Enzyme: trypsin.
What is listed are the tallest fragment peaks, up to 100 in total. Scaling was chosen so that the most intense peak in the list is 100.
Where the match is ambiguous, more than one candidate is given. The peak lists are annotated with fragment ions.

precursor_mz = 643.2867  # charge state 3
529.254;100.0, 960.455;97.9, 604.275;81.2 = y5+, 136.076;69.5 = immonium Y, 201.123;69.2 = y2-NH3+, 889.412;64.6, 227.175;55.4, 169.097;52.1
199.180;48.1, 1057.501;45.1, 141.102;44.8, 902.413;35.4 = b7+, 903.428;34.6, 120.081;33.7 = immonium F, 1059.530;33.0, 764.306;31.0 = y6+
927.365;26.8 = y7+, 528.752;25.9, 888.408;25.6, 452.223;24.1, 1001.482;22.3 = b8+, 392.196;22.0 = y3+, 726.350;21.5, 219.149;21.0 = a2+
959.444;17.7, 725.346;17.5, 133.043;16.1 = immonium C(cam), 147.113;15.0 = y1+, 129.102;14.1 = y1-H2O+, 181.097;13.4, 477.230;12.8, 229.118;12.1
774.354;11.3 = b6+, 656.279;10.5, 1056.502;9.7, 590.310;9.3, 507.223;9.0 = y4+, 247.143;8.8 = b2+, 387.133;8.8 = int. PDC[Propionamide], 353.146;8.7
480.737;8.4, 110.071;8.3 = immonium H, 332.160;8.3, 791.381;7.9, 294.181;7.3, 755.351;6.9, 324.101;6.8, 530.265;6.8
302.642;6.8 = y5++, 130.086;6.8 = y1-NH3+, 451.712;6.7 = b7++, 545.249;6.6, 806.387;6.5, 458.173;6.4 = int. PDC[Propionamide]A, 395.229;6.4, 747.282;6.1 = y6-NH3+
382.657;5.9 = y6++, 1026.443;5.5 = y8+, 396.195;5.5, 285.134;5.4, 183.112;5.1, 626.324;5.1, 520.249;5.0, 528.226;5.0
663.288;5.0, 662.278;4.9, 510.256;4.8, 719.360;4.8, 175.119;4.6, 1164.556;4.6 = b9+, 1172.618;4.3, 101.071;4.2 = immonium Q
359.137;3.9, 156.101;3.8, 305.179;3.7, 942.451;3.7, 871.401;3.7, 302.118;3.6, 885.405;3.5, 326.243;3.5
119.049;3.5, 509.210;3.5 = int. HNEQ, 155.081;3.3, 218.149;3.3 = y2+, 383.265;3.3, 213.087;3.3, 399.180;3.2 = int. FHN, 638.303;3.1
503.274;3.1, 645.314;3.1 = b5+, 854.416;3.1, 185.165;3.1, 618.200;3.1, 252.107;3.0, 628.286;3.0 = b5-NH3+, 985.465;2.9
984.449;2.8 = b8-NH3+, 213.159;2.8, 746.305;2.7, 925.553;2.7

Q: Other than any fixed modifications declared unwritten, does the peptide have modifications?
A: Yes, the peptide is modified: carbamidomethylation on C10 and propionamide on C13.

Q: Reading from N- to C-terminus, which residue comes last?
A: Residue: lysine (K).

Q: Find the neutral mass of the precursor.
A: 1926.838 Da, where the mass equals 3 times (m/z − 1.00728).

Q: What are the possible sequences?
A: FVFHNEQVYC[Carbamidomethyl]PDC[Propionamide]AK, probable, 90%

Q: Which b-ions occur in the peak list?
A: b2, b5, b6, b7, b8 and b9.

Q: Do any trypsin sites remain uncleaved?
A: Missed cleavages: none.

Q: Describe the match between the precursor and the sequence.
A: Since the calculated m/z is 643.2870, the error works out to -0.5 ppm.

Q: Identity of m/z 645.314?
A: The peak at m/z 645.314 is the ion b5+, which here means the first 5 residues (FVFHN), charge 1+.